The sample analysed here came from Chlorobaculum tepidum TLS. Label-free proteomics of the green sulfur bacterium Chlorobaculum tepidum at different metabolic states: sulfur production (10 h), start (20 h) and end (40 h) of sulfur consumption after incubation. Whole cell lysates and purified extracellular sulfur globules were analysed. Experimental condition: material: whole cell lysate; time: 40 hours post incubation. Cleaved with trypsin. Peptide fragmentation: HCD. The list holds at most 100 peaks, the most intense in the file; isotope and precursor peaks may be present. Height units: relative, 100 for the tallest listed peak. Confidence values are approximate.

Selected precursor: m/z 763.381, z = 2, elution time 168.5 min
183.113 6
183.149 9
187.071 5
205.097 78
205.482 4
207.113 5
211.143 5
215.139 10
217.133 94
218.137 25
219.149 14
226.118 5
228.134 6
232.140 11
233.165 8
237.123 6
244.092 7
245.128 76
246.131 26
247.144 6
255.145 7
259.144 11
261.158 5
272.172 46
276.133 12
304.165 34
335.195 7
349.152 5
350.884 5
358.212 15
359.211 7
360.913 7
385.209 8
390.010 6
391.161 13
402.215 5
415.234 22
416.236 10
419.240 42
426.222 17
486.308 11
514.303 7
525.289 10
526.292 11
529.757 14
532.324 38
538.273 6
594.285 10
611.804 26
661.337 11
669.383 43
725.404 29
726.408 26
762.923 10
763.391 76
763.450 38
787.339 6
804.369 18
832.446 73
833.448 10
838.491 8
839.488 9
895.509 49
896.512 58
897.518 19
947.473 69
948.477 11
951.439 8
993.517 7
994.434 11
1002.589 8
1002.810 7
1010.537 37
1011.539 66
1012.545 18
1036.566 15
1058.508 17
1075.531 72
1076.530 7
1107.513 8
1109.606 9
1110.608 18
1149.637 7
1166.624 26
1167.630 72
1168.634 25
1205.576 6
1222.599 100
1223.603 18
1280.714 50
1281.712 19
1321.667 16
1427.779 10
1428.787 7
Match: GFVFQDYHLFPR [0.99]
Calculated monoisotopic mass: 1524.7514 Da
Matched intensity: 52%
Protein match: ABC-type export system, ATP-binding subunit (CT0552, Q8KEY0)
Residues: 91-102
Species: Chlorobaculum tepidum
Precursor neutral mass: 1524.747 Da
Cleavage: one end was not made by the enzyme
Order not fixed by the main ion series: G1-F2, P11-R12
Annotation: 205.097: b2+, 217.133: internal-FP-CO, 218.137: internal-FP-CO M+1, 219.149: internal-FV-CO, 233.165: internal-LF-CO, 244.092: internal-QD, 245.128: internal-FP, 246.131: internal-FP M+1, 247.144: internal-FV, 255.145: y2-NH3+, 261.158: internal-LF, 272.172: y2+, 276.133: internal-FQ, 304.165: b3+, 358.212: internal-LFP, 391.161: internal-FQD, 402.215: y3-NH3+, 419.240: y3+, 529.757: y8-NH3++, 532.324: y4+, 538.273: y8++, 611.804: y9++, 661.337: y10++, 669.383: y5+, 832.446: y6+, 833.448: y6+ M+1, 947.473: y7+, 948.477: y7+ M+1, 994.434: b8+, 1058.508: y8-NH3+, 1075.531: y8+, 1076.530: y8+ M+1, 1205.576: y9-NH3+, 1222.599: y9+, 1223.603: y9+ M+1, 1321.667: y10+